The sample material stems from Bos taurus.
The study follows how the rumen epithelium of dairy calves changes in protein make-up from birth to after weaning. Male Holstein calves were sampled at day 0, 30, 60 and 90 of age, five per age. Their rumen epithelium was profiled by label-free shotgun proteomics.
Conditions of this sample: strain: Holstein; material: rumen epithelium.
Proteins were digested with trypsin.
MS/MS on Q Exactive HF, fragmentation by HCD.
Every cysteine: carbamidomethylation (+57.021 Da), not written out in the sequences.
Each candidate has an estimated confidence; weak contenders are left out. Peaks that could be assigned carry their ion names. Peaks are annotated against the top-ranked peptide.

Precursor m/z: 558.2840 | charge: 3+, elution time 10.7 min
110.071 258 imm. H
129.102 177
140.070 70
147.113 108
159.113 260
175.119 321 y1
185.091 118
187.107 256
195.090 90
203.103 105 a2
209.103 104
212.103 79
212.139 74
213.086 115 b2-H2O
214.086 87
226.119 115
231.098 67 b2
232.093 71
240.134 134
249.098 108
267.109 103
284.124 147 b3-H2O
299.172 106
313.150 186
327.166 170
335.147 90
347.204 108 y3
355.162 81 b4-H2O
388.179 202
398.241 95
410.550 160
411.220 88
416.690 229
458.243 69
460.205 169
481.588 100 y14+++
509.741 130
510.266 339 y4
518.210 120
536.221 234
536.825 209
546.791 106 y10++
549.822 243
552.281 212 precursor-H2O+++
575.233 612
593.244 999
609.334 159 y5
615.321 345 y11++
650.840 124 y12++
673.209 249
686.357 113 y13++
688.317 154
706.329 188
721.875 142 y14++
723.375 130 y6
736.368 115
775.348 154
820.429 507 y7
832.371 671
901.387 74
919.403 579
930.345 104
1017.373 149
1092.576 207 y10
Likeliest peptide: ETAAAHGSKPNVYATR (confident, 99%)
Mods: none; Formula: C71H113N23O24; Monoisotopic mass: 1671.8329 Da; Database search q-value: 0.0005; Taxon: Bos taurus; Cleavage: one end was not made by the enzyme; Order not fixed by the main ion series: E1-T2, G7-K9, A14-T15